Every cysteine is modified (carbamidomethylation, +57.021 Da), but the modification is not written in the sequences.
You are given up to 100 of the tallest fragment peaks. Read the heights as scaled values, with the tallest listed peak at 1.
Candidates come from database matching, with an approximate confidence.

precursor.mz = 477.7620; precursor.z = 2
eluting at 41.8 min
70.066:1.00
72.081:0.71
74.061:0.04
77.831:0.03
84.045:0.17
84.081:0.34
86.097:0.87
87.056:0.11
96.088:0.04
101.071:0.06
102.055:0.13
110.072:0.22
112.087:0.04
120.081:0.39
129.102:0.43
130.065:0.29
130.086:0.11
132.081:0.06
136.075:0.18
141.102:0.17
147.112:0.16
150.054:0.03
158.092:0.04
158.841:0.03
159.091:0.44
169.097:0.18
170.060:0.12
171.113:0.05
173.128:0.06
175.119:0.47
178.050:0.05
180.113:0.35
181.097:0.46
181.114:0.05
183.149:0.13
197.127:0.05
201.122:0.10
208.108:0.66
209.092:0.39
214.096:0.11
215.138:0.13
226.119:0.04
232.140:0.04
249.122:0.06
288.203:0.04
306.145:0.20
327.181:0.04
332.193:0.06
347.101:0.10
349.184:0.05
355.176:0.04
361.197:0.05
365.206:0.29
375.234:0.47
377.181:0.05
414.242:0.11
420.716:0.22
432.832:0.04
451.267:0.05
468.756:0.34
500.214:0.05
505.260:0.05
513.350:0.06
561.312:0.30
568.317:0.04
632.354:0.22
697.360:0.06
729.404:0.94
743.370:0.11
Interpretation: QPPAWSIR (prob. 99%)
Modified residues: none
Theoretical neutral mass: 953.5083 Da
Explained intensity: 56%
Bonds covered: 6 of 7
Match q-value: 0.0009
Organism: Homo sapiens
Matched peaks: immonium P at 70.066 | immonium Q-NH3 at 84.045 | immonium L/I at 86.097 | a1 at 101.071 | immonium R-NH3 at 112.087 | int PA-CO at 141.102 | y1-NH3 at 158.092 | immonium W at 159.091 | int PA at 169.097 | int SI-CO at 173.128 | y1 at 175.119 | int SI at 201.122 | b2-H2O at 208.108 | b2-NH3 at 209.092 | b2 at 226.119 | y2 at 288.203 | b3-NH3 at 306.145 | int PAW at 355.176 | y6++ at 365.206 | y3 at 375.234 | b4-NH3 at 377.181 | p-H2O++ at 468.756 | y4 at 561.312 | y5 at 632.354 | y6 at 729.404

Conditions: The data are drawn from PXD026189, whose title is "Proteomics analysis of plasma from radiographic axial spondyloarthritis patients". Origin (species): Homo sapiens. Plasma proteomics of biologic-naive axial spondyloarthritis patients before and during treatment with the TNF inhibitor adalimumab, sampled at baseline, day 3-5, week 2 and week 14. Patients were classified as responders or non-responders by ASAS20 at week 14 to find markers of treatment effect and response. Experimental condition: material: depleted plasma; treatment: adalimumab; clinical group: axial spondyloarthritis, non-responder. Digestion: trypsin. Spectra from Q Exactive HF.